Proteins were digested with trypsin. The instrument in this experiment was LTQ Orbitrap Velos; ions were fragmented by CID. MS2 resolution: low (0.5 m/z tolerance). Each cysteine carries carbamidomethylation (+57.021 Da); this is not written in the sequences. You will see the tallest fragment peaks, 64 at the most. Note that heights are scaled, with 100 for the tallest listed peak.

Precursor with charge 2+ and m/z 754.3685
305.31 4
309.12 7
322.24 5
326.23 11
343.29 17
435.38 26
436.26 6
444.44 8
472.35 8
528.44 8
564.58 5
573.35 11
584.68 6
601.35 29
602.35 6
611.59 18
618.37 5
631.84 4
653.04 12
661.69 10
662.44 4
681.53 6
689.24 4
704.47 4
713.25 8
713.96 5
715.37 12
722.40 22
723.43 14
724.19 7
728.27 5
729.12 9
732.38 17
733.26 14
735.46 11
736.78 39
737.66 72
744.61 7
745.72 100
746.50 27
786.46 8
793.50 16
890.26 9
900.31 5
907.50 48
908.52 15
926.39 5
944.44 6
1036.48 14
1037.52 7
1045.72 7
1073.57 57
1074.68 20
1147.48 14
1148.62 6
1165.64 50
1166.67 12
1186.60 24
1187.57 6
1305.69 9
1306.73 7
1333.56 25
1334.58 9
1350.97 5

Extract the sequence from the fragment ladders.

The precursor at m/z 754.3685, charge 2+, has a neutral mass of 1506.722 Da.

Reading from the C-terminal end, the y series starts at water plus a proton (19.018):
y2 322.24: +303.22 = a gap consistent with F + R, or M(+15.99) + R
y3 435.38: +113.14 = L/I
y? 722.40: +287.02 = a gap consistent with M + R, or T + W
y? 793.50: +71.10 = A
y? 907.50: +114.00 = N
y? 1036.48: +128.98 = E
y? 1165.64: +129.16 = E
Spacing between the final y ion and MH+: 342.09 = a gap consistent with R + W

b series, reading in from the N-terminus, initial value a proton (1.007):
b2 343.29: +342.28 = a gap consistent with R + W
b3 472.35: +129.06 = E
b4 601.35: +129.00 = E
b5 715.37: +114.02 = N
b6 786.46: +71.09 = A
b8 944.44: +157.98 = a gap consistent with A + S, or G + T
b9 1073.57: +129.13 = E
b10 1186.60: +113.03 = L/I
b11 1333.56: +146.96 = F
Delta mass, final b ion to full peptide (MH+ minus water): 156.16 = R

Result: [342.28]EENA[157.98]ELFR, incomplete where a mass is shown. Read L as L or I.

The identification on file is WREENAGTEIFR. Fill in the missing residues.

The gap of 342.28 is WR, calculated 342.180.
The gap of 157.98 is GT, calculated 158.069.
The whole peptide comes to 1506.722 Da, against 1506.722 measured.

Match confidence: confident
Identified fragments: 305.31 (y2-NH3), 322.24 (y2), 326.23 (b2-NH3), 343.29 (b2), 435.38 (y3), 436.26 (y3 13C), 444.44 (a3), 472.35 (b3), 573.35 (a4), 601.35 (b4), 602.35 (b4 13C), 661.69 (y11++), 704.47 (y6-H2O), 715.37 (b5), 722.40 (y6), 745.72 (parent-H2O++), 786.46 (b6), 793.50 (y7), 907.50 (y8), 908.52 (y8 13C), 926.39 (b8-H2O), 944.44 (b8), 1036.48 (y9), 1037.52 (y9 13C), 1073.57 (b9), 1074.68 (b9 13C), 1165.64 (y10), 1166.67 (y10 13C), 1186.60 (b10), 1187.57 (b10 13C), 1305.69 (a11), 1333.56 (b11), 1334.58 (b11 13C)